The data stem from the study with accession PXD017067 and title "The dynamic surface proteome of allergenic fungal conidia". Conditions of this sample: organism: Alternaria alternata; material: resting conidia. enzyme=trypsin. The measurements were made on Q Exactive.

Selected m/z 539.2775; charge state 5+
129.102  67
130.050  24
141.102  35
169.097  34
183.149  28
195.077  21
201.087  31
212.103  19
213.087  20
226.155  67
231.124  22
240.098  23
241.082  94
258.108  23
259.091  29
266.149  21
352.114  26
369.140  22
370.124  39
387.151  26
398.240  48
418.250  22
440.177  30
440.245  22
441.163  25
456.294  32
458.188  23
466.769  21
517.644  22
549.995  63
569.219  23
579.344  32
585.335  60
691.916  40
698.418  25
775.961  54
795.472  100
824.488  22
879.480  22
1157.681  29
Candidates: {"QEEAEEEEAPPAPKPKHPLEALPR": 0.99}
Modified residues: none | Calculated mass: 2691.3504 Da | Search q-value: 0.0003 | Observed mass: 2691.351 Da | Order taken from the database: Q1-E2, E5-A9, P11-A12, P13-K14, P15-K16, A21-R24
Assignments:
456.294  y4
585.335  y5
698.418  y6
795.472  y7
398.240  y7²⁺
466.769  y8²⁺
1157.681  y10
579.344  y10²⁺
691.916  y12²⁺
775.961  y14²⁺
517.644  y14³⁺
824.488  y15²⁺
549.995  y15³⁺
258.108  b2
387.151  b3
458.188  b4
240.098  b2-H2O
241.082  b2-NH3
369.140  b3-H2O
370.124  b3-NH3
440.177  b4-H2O
441.163  b4-NH3
569.219  b5-H2O
141.102  internal AP-CO
169.097  internal AP
201.087  internal EA
226.155  internal PK
259.091  internal EE
266.149  internal APP